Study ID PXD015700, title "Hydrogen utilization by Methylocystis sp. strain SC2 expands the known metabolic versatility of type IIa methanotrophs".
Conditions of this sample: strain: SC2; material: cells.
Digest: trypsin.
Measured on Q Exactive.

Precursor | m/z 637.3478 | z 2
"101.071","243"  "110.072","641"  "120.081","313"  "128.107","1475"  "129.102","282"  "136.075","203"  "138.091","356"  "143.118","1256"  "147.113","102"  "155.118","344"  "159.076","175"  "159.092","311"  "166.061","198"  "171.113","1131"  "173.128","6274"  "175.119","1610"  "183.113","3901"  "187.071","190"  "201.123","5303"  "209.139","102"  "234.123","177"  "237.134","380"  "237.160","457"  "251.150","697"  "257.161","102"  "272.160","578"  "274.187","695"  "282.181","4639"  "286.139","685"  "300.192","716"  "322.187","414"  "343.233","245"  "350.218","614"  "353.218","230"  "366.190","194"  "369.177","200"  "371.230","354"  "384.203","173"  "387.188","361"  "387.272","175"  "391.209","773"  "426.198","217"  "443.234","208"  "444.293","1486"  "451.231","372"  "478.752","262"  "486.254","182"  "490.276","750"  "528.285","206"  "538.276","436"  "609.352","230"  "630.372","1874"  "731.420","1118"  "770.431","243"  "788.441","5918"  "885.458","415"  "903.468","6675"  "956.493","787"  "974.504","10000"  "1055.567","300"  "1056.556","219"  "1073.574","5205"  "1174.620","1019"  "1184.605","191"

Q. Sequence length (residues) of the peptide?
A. 12 residues in total.

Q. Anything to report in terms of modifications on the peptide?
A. No, none to report.

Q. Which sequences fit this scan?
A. VTVADGTWGLVR (0.99)

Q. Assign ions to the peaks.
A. 143.12 [internal VA-CO]; 159.08 [internal GT]; 159.09 [imm W]; 171.11 [internal VA]; 173.13 [a2]; 175.12 [y1]; 183.11 [b2-H2O]; 187.07 [internal AD]; 201.12 [b2]; 257.16 [y2-NH3]; 272.16 [internal TVA]; 274.19 [y2]; 282.18 [b3-H2O]; 286.14 [internal VAD]; 300.19 [b3]; 343.23 [a4]; 353.22 [b4-H2O]; 371.23 [b4]; 387.19 [internal TVAD]; 387.27 [y3]; 443.23 [y8-H2O++]; 444.29 [y4]; 478.75 [y9-H2O++]; 486.25 [b5]; 528.29 [y10-H2O++]; 630.37 [y5]; 731.42 [y6]; 770.43 [y7-H2O]; 788.44 [y7]; 885.46 [y8-H2O]; 903.47 [y8]; 956.49 [y9-H2O]; 974.50 [y9]; 1055.57 [y10-H2O]; 1056.56 [y10-NH3]; 1073.57 [y10]; 1174.62 [y11]

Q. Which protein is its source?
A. Phosphomannomutase/phosphoglucomutase (EHO51_05065, A0A3G8M3C4, Methylocystis rosea), residues 443 to 454; number of other genes with the same peptide: 1.

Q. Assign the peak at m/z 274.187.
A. The signal at m/z 274.187 is annotated y2: the last 2 residues (VR), charge 1+.

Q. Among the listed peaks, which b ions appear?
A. b2, b3, b4 and b5.